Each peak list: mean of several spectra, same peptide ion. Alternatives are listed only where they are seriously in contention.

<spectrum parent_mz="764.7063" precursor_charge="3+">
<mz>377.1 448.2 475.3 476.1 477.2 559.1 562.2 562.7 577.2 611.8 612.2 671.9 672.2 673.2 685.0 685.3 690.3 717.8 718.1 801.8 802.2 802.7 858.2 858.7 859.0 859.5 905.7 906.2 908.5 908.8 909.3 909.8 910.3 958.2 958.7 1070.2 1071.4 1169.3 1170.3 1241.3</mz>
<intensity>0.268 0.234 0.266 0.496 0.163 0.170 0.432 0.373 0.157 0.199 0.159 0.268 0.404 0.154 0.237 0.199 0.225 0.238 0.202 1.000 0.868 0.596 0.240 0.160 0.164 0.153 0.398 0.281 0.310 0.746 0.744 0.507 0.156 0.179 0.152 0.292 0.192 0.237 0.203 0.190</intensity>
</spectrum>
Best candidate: E(pyro)QHVTIPAHQVNAEFFEEGK
Certainty: highly likely
Modifications: cyclisation to pyroglutamate on E1 | Species: Escherichia coli | Residues the ladder does not order: E1-Q2, P7-A8, H9-Q10, N12-K20
Fragment annotation: 1070.2 = y9; 1169.3 = y10 +V; 717.8 = y12++ +HQ; 801.8 = y14++ +PA; 858.7 = y15++ +I; 908.8 = y16++ +T; 958.2 = y17++ +V; 685.0 = y18+++ +H; 377.1 = b3 +E(pyro)QH; 476.1 = b4 +V; 577.2 = b5 +T; 690.3 = b6 +I; 562.2 = b10++; 611.8 = b11++ +V; 559.1 = b5-H2O; 672.2 = b6-H2O; 477.2 = b4 13C; 1170.3 = y10 13C

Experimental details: The material is from Escherichia coli. Method used for fragmentation: CID. MS2 resolution: low (0.5 m/z tolerance).